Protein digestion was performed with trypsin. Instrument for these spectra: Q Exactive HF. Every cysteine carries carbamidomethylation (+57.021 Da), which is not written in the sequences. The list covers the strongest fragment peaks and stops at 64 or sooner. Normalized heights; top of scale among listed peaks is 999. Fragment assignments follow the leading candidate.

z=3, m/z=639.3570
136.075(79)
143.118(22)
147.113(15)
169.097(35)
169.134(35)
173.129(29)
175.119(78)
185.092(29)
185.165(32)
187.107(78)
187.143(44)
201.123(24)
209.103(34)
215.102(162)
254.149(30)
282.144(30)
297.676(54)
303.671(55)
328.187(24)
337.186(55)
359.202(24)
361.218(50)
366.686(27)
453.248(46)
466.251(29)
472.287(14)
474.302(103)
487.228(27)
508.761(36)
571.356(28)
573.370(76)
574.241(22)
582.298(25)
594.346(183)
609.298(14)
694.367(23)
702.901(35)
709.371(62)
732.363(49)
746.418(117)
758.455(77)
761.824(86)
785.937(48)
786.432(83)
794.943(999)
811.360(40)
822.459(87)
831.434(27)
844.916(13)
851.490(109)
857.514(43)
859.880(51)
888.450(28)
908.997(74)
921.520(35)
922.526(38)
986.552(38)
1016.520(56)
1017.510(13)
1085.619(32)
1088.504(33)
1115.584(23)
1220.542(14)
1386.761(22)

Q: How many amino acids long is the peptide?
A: It has 17 residues.

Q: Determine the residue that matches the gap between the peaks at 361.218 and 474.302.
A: It works out to 113.084, which fits leucine or isoleucine (L/I) (residue mass 113.084).

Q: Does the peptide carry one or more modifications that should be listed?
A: No, nothing to report.

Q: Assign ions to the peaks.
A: y1 (175.12), y3 (361.22), y4 (474.30), y5 (573.37), y7 (758.46), y8 (857.51), y9 (986.55), y10 (1085.62), y12(2+) (702.90), y13(2+) (746.42), y14(2+) (794.94), y15(2+) (851.49), y16(2+) (909.00), b2 (215.10), b3 (328.19), b7 (831.43), y14-H2O(2+) (785.94), y14-NH3(2+) (786.43), a2 (187.11), IS-CO internal (173.13), PS internal (185.09), IS internal (201.12), PSYRVE internal (732.36), imm Y (136.08)

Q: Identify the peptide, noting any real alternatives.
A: VDIPSYRVEVGQVISVR, 0.99

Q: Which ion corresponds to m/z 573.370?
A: That's y5 at m/z 573.370, in other words the last 5 residues (VISVR), charge 1+.

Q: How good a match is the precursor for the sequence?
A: Computed m/z 639.3582, giving -1.8 ppm error.

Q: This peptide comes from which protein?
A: Small ribosomal subunit protein uS4 (rpsD, P59133), residues 127 to 143.

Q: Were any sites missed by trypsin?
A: 1 missed, following R7.